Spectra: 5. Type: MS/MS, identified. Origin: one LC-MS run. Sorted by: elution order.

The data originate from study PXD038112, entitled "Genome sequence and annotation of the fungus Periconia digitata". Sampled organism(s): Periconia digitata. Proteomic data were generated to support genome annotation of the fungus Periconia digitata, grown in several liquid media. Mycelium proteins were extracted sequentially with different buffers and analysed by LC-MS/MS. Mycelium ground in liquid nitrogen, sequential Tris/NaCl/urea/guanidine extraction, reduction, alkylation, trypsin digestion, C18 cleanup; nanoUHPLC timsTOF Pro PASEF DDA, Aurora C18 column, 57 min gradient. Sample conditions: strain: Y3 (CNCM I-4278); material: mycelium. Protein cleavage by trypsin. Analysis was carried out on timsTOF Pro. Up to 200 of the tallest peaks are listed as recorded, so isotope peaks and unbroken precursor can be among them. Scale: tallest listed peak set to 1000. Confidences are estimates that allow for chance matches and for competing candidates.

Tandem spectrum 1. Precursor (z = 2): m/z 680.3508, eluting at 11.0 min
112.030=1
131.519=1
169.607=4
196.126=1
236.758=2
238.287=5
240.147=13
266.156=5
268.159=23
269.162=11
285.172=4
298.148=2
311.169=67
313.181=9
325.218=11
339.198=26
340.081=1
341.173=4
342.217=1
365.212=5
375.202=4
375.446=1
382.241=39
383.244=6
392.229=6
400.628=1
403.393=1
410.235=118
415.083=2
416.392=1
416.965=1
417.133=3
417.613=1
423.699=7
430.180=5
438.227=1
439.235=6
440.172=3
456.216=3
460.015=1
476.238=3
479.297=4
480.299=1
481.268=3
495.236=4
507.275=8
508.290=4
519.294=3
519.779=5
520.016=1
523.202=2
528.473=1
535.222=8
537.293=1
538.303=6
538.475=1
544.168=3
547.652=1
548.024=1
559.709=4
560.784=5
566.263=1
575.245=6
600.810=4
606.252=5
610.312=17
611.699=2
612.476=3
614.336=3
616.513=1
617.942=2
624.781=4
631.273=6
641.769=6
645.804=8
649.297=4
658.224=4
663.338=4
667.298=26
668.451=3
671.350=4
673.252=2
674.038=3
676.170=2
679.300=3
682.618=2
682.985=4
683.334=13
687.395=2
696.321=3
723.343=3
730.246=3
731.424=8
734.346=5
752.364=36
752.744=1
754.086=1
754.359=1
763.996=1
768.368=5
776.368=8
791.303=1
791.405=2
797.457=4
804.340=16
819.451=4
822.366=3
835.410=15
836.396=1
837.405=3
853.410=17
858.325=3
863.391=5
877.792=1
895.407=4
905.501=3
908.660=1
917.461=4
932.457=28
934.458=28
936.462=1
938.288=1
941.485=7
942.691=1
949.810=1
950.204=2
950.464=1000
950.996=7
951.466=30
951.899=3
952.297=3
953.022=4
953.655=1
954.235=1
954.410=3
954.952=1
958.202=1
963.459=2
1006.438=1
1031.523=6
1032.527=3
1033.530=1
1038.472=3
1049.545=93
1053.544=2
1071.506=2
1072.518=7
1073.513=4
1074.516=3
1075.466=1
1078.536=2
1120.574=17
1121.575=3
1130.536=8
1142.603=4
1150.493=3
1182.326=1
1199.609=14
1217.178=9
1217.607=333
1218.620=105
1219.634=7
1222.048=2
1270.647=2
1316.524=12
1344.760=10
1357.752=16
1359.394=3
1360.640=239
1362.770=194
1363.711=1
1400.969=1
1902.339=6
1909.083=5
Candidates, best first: {"AAPAVPTAPAGGDHK": "90%"}
Peak identities: 311.169 (b4+); 339.198 (int APAV); 341.173 (y7++); 382.241 (a5+); 383.244 (a5+ iso1); 392.229 (b5-H2O+); 410.235 (b5+); 456.216 (y4+); 495.236 (y5-H2O+); 535.222 (int PAGGDH); 560.784 (y12++); 566.263 (y6-H2O+); 600.810 (y13-NH3++); 671.350 (p-H2O++); 734.346 (y8-H2O+); 752.364 (y8+); 835.410 (y9-H2O+); 836.396 (y9-NH3+); 853.410 (y9+); 932.457 (y10-H2O+); 950.464 (y10+); 951.466 (y10+ iso1); 1031.523 (y11-H2O+); 1032.527 (y11-H2O+ iso1); 1033.530 (y11-H2O+ iso2); 1049.545 (y11+); 1120.574 (y12+); 1121.575 (y12+ iso1); 1199.609 (y13-H2O+); 1217.607 (y13+); 1218.620 (y13+ iso1); 1219.634 (y13+ iso2); 1270.647 (y14-H2O+)

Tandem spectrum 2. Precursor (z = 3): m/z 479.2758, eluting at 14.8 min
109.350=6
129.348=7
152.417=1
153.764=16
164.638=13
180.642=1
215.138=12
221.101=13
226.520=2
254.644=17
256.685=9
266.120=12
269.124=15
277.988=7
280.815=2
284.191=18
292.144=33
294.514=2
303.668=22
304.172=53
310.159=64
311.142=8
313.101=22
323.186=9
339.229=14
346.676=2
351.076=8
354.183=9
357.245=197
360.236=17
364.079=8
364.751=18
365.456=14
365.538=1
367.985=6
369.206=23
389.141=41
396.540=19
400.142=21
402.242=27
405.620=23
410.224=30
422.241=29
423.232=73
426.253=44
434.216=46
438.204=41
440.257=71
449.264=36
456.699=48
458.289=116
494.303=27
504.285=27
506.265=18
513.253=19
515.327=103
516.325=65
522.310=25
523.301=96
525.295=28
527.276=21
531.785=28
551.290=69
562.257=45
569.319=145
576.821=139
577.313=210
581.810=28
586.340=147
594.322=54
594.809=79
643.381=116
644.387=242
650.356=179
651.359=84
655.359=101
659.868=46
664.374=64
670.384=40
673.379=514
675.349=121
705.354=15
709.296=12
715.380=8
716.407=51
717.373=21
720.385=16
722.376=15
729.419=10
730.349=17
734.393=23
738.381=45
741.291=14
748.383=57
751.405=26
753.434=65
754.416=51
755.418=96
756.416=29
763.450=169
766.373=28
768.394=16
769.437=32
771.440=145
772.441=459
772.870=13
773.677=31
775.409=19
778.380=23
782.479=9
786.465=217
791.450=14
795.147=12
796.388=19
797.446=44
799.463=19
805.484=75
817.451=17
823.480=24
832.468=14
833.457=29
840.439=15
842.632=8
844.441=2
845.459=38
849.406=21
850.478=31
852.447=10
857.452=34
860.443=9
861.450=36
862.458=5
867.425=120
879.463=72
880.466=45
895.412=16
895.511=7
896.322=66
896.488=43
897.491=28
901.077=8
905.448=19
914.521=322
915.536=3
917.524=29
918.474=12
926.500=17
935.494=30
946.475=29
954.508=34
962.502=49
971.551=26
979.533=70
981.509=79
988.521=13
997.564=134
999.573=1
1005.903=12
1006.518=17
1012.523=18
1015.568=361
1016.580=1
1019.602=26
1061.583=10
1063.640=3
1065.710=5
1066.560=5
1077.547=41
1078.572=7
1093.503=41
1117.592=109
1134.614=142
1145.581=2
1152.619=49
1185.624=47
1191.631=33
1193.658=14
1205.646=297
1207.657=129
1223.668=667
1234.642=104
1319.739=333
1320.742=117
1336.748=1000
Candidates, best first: {"VLAHTQISQTPLK": "99%"}
Peak identities: 284.191 (b3+); 357.245 (y3+); 423.232 (int LAHT); 438.204 (int AHTQ); 458.289 (y4+); 494.303 (a5+); 504.285 (b5-H2O+); 522.310 (b5+); 531.785 (b10-NH3++); 569.319 (y5-NH3+); 576.821 (y10++); 586.340 (y5+); 650.356 (b6+); 651.359 (b6+ iso1); 655.359 (y6-H2O+); 659.868 (y12-H2O++); 673.379 (y6+); 763.450 (b7+); 769.437 (y7-NH3+); 786.465 (y7+); 832.468 (b8-H2O+); 833.457 (b8-NH3+); 850.478 (b8+); 914.521 (y8+); 997.564 (y9-H2O+); 1015.568 (y9+); 1016.580 (y9+ iso1); 1061.583 (b10-H2O+); 1134.614 (y10-H2O+); 1152.619 (y10+); 1205.646 (y11-H2O+); 1223.668 (y11+); 1319.739 (y12-NH3+); 1320.742 (y12-NH3+ iso1); 1336.748 (y12+)
Another precursor seems to contribute: AIQQLVQR/2 at m/z 478.28, with 402.242 (y3+); 515.327 (y4+); 643.381 (y5+); 771.440 (y6+)

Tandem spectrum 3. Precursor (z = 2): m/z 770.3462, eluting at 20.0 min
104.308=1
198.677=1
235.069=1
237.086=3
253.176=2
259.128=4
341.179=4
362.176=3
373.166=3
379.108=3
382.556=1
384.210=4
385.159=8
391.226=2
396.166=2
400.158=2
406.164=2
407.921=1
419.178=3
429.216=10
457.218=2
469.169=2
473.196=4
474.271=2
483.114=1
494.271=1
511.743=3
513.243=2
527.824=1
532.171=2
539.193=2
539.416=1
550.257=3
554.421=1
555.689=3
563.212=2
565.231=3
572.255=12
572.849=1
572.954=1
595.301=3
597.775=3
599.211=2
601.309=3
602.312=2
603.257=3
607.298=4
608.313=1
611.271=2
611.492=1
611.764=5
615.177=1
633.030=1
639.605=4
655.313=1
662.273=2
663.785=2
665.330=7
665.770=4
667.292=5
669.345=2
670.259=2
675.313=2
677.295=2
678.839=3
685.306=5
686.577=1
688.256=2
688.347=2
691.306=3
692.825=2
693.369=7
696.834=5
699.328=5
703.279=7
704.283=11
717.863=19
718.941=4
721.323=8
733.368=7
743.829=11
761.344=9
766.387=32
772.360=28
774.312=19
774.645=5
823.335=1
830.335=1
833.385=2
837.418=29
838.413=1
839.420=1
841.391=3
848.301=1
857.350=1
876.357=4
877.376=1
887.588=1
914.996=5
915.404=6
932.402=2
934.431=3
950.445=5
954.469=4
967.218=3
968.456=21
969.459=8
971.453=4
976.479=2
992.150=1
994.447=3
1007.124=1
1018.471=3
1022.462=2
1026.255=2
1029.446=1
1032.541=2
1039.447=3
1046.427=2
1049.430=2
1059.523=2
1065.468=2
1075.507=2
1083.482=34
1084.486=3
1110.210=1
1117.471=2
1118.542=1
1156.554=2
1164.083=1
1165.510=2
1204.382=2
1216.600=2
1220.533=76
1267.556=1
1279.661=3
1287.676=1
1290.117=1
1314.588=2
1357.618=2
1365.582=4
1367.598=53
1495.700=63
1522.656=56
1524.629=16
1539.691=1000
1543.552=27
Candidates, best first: {"TAFHDMATGNAFTR": "90%"}
Peak identities: 457.218 (b4+); 494.271 (y4+); 572.255 (b5+); 608.313 (y5+); 665.330 (y6+); 675.313 (y12-H2O++); 703.279 (b6+); 761.344 (p-H2O++); 766.387 (y7+); 774.312 (b7+); 837.418 (y8+); 857.350 (b8-H2O+); 932.402 (b9+); 950.445 (y9-H2O+); 968.456 (y9+); 969.459 (y9+ iso1); 1046.427 (b10+); 1065.468 (y10-H2O+); 1083.482 (y10+); 1084.486 (y10+ iso1); 1117.471 (b11+); 1220.533 (y11+); 1365.582 (b13+); 1367.598 (y12+); 1539.691 (p+)

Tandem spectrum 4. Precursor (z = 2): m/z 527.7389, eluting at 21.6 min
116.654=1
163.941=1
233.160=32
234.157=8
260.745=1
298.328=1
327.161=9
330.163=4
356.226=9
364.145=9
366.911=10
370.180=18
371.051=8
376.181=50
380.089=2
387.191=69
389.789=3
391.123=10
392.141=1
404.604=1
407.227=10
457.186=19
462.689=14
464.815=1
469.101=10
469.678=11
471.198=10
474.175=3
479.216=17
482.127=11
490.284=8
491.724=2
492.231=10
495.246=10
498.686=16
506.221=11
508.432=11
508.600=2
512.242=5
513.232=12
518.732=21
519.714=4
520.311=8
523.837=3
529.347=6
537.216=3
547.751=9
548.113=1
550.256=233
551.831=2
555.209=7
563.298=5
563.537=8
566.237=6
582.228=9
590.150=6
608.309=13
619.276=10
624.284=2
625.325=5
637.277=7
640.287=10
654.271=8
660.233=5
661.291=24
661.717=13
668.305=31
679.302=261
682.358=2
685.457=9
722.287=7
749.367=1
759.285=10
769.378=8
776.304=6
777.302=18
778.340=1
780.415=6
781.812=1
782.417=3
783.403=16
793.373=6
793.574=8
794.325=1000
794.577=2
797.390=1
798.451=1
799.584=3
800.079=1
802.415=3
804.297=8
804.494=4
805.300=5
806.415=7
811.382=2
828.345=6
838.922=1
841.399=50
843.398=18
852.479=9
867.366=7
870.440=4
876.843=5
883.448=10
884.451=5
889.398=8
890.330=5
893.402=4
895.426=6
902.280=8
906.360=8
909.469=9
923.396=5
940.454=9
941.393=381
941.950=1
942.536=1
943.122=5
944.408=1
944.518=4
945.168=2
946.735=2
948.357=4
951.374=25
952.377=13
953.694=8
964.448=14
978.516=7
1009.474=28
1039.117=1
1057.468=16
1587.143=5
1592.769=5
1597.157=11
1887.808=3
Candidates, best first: {"LFDEYPDR": "99%"}
Peak identities: 233.160 (a2+); 376.181 (b3+); 387.191 (y3+); 392.141 (int FDE); 462.689 (y7-NH3++); 471.198 (y7++); 518.732 (p-H2O++); 550.256 (y4+); 661.291 (y5-H2O+); 679.302 (y5+); 776.304 (y6-H2O+); 777.302 (y6-NH3+); 794.325 (y6+); 923.396 (y7-H2O+); 941.393 (y7+)
Another precursor seems to contribute: LVSEIVEHAG/2 at m/z 527.28, with 512.242 (y5+); 625.325 (y6+); 841.399 (y8+); 978.516 (b9+)

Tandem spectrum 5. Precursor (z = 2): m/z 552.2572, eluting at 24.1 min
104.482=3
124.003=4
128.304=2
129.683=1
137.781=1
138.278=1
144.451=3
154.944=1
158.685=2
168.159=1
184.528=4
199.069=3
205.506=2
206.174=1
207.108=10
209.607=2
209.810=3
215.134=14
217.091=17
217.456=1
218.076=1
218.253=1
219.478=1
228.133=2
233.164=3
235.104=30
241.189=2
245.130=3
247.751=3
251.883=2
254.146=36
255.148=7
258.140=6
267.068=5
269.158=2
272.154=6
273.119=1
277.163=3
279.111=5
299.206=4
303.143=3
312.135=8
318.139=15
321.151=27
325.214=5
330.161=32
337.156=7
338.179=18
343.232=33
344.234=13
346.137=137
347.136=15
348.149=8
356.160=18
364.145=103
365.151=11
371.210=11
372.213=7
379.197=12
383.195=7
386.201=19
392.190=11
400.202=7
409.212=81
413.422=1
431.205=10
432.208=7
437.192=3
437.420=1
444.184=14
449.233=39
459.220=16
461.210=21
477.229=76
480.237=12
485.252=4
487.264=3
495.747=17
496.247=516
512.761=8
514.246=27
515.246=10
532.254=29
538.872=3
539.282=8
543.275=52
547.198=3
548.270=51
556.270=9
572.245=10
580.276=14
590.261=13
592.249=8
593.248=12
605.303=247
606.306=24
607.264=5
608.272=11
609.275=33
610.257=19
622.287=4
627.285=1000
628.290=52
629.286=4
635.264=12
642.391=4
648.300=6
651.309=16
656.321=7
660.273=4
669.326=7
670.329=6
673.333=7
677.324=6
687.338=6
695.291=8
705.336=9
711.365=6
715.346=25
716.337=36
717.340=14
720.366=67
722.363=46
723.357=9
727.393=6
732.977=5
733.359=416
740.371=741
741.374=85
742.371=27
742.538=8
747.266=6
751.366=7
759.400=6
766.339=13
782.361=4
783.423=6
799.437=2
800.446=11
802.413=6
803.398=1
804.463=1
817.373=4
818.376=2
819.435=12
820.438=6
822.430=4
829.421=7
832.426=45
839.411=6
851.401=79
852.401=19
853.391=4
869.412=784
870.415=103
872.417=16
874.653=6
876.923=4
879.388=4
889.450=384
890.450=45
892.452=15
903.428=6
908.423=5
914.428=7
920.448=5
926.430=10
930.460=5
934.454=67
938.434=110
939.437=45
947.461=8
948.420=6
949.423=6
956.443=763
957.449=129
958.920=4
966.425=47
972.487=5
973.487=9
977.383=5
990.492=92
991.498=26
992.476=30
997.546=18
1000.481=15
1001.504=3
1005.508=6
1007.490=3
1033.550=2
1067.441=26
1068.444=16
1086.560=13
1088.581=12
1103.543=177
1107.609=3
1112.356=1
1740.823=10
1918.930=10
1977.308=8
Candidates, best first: {"FSELMSAYR": "99%"}
Peak identities: 207.108 (a2+); 217.091 (b2-H2O+); 235.104 (b2+); 245.130 (int LM); 321.151 (y2-NH3+); 330.161 (int SEL); 338.179 (y2+); 346.137 (b3-H2O+); 364.145 (b3+); 365.151 (b3+ iso1); 392.190 (y3-NH3+); 409.212 (y3+); 449.233 (a4+); 459.220 (b4-H2O+); 477.229 (b4+); 496.247 (y4+); 580.276 (a5+); 590.261 (b5-H2O+); 608.272 (b5+); 609.275 (y5-H2O+); 610.257 (y5-NH3+); 627.285 (y5+); 628.290 (y5+ iso1); 695.291 (b6+); 722.363 (y6-H2O+); 740.371 (y6+); 741.374 (y6+ iso1); 742.371 (y6+ iso2); 766.339 (b7+); 851.401 (y7-H2O+); 852.401 (y7-H2O+ iso1); 869.412 (y7+); 870.415 (y7+ iso1); 938.434 (y8-H2O+); 939.437 (y8-H2O+ iso1); 956.443 (y8+); 957.449 (y8+ iso1)
Another precursor seems to contribute: LTGVQGLMER/2 at m/z 552.29, with 605.303 (y5+); 733.359 (y6+); 832.426 (y7+); 889.450 (y8+); 990.492 (y9+)